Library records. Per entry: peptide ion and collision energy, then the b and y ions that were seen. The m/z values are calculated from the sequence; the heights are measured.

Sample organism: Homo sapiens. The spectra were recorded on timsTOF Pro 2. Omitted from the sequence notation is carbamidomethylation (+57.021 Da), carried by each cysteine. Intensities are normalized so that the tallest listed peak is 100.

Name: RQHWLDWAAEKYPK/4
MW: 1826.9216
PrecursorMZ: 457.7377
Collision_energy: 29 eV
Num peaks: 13
285.167 60 b2+
407.229 37 y3+
418.712 60 b6++
422.226 68 b3+
511.751 92 b7++
547.270 36 b8++
554.277 93 y9++
608.305 79 b4+
664.366 51 y5+
735.404 78 y6+
836.416 100 b6+
836.418 63 y13++
1093.533 82 b8+

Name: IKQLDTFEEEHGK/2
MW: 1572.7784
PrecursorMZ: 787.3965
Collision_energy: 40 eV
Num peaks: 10
341.193 80 y3+
370.245 62 b3+
470.236 72 y4+
846.472 45 b7+
875.389 34 y7+
976.437 87 y8+
1091.464 76 y9+
1104.557 44 b9+
1204.548 100 y10+
1332.607 52 y11+

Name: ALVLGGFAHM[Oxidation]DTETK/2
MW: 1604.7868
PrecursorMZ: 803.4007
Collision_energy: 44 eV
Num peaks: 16
248.160 69 y2+
284.197 91 b3+
397.281 79 b4+
454.302 81 b5+
478.251 58 y4+
511.324 60 b6+
658.392 49 b7+
729.429 23 b8+
740.313 72 y6+
866.488 82 b9+
877.372 69 y7+
948.409 94 y8+
1152.499 28 y10+
1209.521 36 y11+
1322.604 100 y12+
1358.641 97 b13+

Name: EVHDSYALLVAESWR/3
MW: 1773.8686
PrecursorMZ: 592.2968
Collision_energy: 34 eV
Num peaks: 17
361.198 12 y2+
366.177 16 b3+
448.230 27 y3+
481.204 18 b4+
514.756 18 b9++
568.236 14 b5+
577.273 29 y4+
648.310 100 y5+
731.299 18 b6+
747.378 27 y6+
800.886 11 b14++
802.337 17 b7+
860.462 28 y7+
915.421 28 b8+
973.547 10 y8+
1028.505 7 b9+
1127.573 7 b10+

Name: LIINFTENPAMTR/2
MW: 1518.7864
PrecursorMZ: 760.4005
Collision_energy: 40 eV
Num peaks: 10
227.175 54 b2+
407.207 100 y3+
575.297 43 y5+
601.371 73 b5+
689.340 9 y6+
818.383 48 y7+
919.430 85 y8+
1066.499 85 y9+
1180.542 44 y10+
1293.626 36 y11+

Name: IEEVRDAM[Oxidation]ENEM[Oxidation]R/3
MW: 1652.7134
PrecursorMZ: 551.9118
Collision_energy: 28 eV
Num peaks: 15
243.134 28 b2+
372.177 38 b3+
421.163 33 y6++
471.245 4 b4+
480.726 51 b8++
627.346 29 b5+
641.779 44 y10++
694.282 30 y5+
706.301 28 y11++
770.822 100 y12++
813.410 28 b7+
841.318 31 y6+
912.355 11 y7+
960.445 23 b8+
1027.382 14 y8+

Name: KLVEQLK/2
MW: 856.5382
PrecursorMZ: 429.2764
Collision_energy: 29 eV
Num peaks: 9
260.197 43 y2+
341.255 35 b3+
388.255 100 y3+
470.297 15 b4+
517.298 63 y4+
598.356 88 b5+
616.366 92 y5+
711.440 45 b6+
729.451 74 y6+

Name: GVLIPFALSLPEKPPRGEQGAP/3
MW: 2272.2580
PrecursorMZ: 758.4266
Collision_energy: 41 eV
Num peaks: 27
270.181 34 b3+
383.265 20 b4+
454.733 22 y9++
480.318 29 b5+
518.780 18 y10++
627.386 31 b6+
631.828 30 y12++
688.370 45 y13++
698.424 19 b7+
731.886 22 y14++
788.428 34 y15++
811.406 19 y8+
811.508 14 b8+
823.947 35 y16++
897.481 15 y17++
898.540 13 b9+
908.458 37 y9+
946.007 100 y18++
1002.549 11 y19++
1036.553 8 y10+
1059.091 35 y20++
1079.605 20 b21++
1165.596 10 y11+
1262.649 23 y12+
1375.733 16 y13+
1462.765 14 y14+
1646.886 27 y16+

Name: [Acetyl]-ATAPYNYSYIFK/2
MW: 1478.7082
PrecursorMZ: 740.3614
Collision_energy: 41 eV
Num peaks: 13
215.103 56 b2+
286.140 45 b3+
294.181 22 y2+
383.193 44 b4+
407.265 70 y3+
570.329 53 y4+
657.361 52 y5+
820.424 41 y6+
823.362 47 b7+
934.467 100 y7+
1097.530 9 y8+
1194.583 48 y9+
1265.620 38 y10+

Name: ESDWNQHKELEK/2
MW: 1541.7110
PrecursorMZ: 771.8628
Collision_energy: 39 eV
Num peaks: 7
389.239 54 y3+
518.188 100 b4+
760.290 59 b6+
783.436 38 y6+
897.349 82 b7+
911.495 23 y7+
1025.443 36 b8+

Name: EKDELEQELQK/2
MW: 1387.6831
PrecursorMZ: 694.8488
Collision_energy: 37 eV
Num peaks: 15
275.171 63 y2+
373.172 46 b3+
388.255 36 y3+
502.214 37 b4+
517.298 51 y4+
615.298 72 b5+
645.357 36 y5+
774.399 26 y6+
872.400 13 b7+
887.483 100 y7+
1001.442 37 b8+
1016.526 34 y8+
1114.526 22 b9+
1131.553 16 y9+
1242.585 41 b10+

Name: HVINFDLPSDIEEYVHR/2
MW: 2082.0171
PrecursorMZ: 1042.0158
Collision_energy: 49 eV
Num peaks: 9
464.262 67 b4+
611.330 75 b5+
726.357 40 b6+
832.395 11 y6+
839.441 100 b7+
945.479 85 y7+
1138.553 43 b10+
1244.591 56 y10+
1619.770 11 y13+

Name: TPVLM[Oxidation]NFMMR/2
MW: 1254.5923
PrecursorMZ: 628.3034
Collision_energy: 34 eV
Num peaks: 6
298.176 100 b3+
411.260 59 b4+
698.311 40 y5+
845.347 18 y6+
958.431 71 y7+
1057.499 18 y8+

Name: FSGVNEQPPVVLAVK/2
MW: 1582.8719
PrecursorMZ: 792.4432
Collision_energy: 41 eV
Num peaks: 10
430.302 32 y4+
529.371 26 y5+
634.283 25 b6+
725.492 30 y7+
762.342 39 b7+
822.545 100 y8+
950.603 12 y9+
1079.646 32 y10+
1193.689 18 y11+
1349.779 15 y13+